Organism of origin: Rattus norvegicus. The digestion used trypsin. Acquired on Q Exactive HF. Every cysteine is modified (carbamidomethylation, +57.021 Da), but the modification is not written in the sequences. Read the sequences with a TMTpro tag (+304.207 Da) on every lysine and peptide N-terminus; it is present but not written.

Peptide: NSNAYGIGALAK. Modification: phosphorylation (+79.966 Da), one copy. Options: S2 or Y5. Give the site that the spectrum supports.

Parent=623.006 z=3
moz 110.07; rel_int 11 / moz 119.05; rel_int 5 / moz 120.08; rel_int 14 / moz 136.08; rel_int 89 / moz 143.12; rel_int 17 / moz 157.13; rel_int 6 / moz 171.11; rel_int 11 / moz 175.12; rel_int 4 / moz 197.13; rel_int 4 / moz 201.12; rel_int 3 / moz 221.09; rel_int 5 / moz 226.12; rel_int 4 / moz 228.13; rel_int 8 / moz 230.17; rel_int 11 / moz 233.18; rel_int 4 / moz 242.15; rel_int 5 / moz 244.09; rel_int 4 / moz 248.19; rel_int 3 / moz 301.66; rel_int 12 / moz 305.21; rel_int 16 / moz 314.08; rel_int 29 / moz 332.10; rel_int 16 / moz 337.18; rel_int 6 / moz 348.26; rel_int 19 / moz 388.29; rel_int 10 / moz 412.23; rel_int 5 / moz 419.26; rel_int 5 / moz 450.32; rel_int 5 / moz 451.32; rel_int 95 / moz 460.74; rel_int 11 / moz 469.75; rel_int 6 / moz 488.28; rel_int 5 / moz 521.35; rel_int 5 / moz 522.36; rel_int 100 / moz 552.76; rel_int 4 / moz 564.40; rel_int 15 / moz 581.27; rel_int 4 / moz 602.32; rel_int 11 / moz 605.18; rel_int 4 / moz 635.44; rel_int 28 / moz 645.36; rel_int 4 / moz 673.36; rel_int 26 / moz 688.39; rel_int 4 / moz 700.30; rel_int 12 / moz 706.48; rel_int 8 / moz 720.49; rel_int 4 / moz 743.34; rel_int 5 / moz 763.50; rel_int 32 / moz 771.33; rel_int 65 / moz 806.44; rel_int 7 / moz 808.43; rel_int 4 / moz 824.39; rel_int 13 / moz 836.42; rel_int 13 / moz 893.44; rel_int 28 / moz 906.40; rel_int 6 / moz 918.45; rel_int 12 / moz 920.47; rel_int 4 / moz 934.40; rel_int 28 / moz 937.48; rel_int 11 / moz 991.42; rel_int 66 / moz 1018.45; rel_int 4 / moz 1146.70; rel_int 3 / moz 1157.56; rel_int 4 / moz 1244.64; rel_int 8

The site turns out to be S2: NS[Phospho]NAYGIGALAK. The site that agrees with b3 at 700.30 and b4 at 771.33 is S2 and not Y5.

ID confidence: 99%
What each peak is:
451.32: y1 +K
522.36: y2 +A
635.44: y3 +L
706.48: y4 +A
763.50: y5 +G
419.26: b1 +N
700.30: b3 +S[Phospho]N
771.33: b4 +A
934.40: b5 +Y
991.42: b6 +G
488.28: b2-H3PO4
602.32: b3-H3PO4
673.36: b4-H3PO4
836.42: b5-H3PO4
893.44: b6-H3PO4
743.34: a4
906.40: a5
143.12: internal-GI-CO
171.11: internal-GI
221.09: internal-YG
228.13: internal-GIG
242.15: internal-IGA
136.08: imm Y
305.21: intact tag